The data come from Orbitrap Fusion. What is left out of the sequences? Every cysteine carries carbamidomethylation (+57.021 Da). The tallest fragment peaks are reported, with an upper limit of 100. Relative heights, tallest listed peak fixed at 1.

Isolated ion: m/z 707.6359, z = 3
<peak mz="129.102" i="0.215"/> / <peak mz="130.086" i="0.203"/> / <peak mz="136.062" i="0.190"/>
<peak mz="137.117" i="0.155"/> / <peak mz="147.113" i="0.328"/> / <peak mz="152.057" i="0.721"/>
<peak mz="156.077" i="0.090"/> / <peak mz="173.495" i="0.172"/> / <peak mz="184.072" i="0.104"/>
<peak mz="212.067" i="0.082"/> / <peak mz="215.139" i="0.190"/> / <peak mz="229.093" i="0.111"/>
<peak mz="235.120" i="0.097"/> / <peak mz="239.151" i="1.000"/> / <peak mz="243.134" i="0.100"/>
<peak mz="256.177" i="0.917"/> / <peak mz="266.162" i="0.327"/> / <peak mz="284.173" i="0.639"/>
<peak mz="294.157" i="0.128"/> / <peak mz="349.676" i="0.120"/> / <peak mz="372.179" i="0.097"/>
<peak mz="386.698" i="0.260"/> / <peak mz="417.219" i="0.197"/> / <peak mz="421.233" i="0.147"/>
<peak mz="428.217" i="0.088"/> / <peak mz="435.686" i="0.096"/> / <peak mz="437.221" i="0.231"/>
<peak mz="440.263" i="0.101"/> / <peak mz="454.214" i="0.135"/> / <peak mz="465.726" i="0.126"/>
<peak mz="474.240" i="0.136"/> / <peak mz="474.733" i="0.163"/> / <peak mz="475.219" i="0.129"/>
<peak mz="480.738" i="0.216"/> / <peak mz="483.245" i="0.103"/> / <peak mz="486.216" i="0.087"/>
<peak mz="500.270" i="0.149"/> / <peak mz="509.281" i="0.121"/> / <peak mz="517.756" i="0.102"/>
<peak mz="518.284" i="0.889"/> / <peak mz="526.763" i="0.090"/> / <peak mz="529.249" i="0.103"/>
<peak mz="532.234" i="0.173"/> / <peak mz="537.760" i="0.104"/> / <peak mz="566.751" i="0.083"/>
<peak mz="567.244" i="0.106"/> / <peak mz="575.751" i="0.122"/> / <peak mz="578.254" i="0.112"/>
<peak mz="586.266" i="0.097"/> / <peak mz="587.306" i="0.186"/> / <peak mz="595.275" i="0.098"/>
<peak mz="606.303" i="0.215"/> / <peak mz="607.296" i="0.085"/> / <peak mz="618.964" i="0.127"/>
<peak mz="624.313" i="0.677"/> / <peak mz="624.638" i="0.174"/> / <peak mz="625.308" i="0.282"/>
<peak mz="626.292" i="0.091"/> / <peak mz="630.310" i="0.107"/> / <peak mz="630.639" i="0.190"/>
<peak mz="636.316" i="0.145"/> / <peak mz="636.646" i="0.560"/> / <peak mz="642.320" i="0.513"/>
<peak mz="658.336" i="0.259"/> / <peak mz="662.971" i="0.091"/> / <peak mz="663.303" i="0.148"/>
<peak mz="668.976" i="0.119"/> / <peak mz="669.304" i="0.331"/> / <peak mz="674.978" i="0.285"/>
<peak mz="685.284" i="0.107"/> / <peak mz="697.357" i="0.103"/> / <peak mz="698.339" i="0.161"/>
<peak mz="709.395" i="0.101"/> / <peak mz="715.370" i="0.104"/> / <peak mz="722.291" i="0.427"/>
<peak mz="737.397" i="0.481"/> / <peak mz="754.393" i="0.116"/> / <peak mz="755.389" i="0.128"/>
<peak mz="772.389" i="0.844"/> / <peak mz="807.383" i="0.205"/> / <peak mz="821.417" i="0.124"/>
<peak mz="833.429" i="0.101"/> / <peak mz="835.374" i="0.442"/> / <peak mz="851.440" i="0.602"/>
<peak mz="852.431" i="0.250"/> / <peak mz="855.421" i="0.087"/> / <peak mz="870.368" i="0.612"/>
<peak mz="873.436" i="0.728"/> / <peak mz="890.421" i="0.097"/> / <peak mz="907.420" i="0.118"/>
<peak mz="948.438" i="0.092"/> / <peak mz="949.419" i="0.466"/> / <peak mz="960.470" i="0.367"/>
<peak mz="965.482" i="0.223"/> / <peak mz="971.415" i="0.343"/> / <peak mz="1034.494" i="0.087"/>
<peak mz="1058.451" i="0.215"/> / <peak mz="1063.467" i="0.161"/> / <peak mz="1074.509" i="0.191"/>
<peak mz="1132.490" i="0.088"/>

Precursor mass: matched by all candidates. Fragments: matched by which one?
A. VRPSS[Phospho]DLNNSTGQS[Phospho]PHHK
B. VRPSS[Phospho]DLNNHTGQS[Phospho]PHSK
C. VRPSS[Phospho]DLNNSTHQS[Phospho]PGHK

Candidate A, VRPSS[Phospho]DLNNSTGQS[Phospho]PHHK.

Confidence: 85%
Next best: VRPS[Phospho]SDLNNSTGQS[Phospho]PHHK (15%)
Assignments (best match): 239.15 (b2-NH3); 256.18 (b2); 518.28 (y4); 772.39 (y7-H3PO4); 873.44 (y8-H3PO4); 624.31 (b6-H3PO4); 284.17 (y2); 870.37 (y7); 851.44 (b8-H3PO4); 737.40 (b7-H3PO4); 949.42 (b8); 835.37 (b7); 722.29 (b6); 960.47 (y9-H3PO4); 971.42 (y8); 147.11 (y1); 266.16 (y2-H2O); 674.98 (prec-H3PO4^3+); 625.31 (b6-H3PO4 isotope); 386.70 (y7-H3PO4^2+); 852.43 (b8-H3PO4 isotope); 437.22 (y8-H3PO4^2+); 965.48 (b9-H3PO4); 480.74 (y9-H3PO4^2+); 129.10 (y1-H2O); 1058.45 (y9); 807.38 (a7); 130.09 (y1-NH3); 1074.51 (y10-H3PO4); 587.31 (y5-H3PO4); 532.23 (b9^2+); 1063.47 (b9); 500.27 (y4-H2O); 421.23 (y3); 475.22 (b8^2+); 294.16 (y5-H3PO4^2+); 575.75 (b10^2+); 509.28 (b5-H3PO4); 229.09 (internal-NN); 685.28 (y5); 567.24 (b10-NH3^2+); 537.76 (y10-H3PO4^2+); 715.37 (y6-H3PO4); 483.25 (b9-H3PO4^2+); 440.26 (b4); 235.12 (internal-PH); 372.18 (internal-PHH); 435.69 (y7^2+); 526.76 (b10-H3PO4^2+); 1132.49 (b10-H2O); 486.22 (y8^2+); 566.75 (b10-H2O^2+)